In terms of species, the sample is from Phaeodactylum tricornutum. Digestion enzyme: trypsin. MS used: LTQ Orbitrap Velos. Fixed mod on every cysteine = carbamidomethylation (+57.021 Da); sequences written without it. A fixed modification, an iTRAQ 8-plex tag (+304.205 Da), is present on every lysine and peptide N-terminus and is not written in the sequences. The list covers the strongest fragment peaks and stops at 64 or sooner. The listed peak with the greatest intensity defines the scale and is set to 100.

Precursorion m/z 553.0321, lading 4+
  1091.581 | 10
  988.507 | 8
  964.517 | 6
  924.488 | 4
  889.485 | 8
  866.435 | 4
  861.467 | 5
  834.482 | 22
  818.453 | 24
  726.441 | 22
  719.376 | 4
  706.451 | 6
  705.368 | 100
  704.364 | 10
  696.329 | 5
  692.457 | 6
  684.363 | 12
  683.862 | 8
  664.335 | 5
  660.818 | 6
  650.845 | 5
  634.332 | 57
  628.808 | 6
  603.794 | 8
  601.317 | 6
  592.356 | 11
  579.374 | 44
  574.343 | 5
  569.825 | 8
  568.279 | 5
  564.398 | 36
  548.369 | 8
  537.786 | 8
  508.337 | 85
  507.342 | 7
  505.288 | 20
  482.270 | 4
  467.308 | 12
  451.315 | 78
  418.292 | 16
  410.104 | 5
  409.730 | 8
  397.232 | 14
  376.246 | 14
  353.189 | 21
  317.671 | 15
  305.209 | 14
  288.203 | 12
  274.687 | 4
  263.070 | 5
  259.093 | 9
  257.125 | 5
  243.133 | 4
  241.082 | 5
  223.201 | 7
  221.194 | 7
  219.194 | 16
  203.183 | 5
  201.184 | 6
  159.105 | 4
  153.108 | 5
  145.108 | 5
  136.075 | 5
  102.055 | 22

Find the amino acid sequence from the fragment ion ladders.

At charge 4+, a precursor m/z of 553.0321 gives a neutral mass of 2208.099 Da.

y ions: C-terminus first, starting mass water plus a proton (19.018):
y1 451.315: +432.297 = K(+304.21)
y2 508.337: +57.022 = G
y3 579.374: +71.037 = A
y4 726.441: +147.067 = F
y6 988.507: +262.066 = a gap (could be D + M(+15.99), or M + M, in either order)
What is left from the last y ion to MH+: 1220.60 = an unread stretch

b ions: N-terminus first, starting mass one proton (1.007):
b1 376.246: +375.239 = A with the terminal +304.21
b2 505.288: +129.042 = E
b3 634.332: +129.044 = E
b4 705.368: +71.036 = A
b5 818.453: +113.085 = L/I
b6 889.485: +71.032 = A

Between the cleavages of b 889.485 and y 988.507, by the precursor mass: 332.12 = an unread stretch

From these steps alone: AEEALA{332.12}{262.066}FAGK. Leu and Ile weigh the same, so both are written L.

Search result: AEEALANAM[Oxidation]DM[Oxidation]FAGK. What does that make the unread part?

NAM[Oxidation] accounts for the 332.12 gap (calc. 332.115).
DM[Oxidation] accounts for the 262.066 gap (calc. 262.062).
The whole peptide comes to 2208.102 Da, against 2208.099 measured.

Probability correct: 99%
Ion assignments: {"y1": 451.315, "y2": 508.337, "y3": 579.374, "y4": 726.441, "y6": 988.507, "y7²⁺": 568.279, "y8²⁺": 603.794, "y9²⁺": 660.818, "y10²⁺": 696.329, "b1": 376.246, "b2": 505.288, "b3": 634.332, "b4": 705.368, "b5": 818.453, "b6": 889.485, "y9-CH4SO²⁺": 628.808, "y10-CH4SO²⁺": 664.335, "int. EE-H2O": 241.082, "int. ANA": 257.125, "int. EE": 259.093, "int. M[Oxidation]D": 263.070, "int. M[Oxidation]DM[Oxidation]": 410.104, "Imm-E": 102.055, "tag ion": 305.209}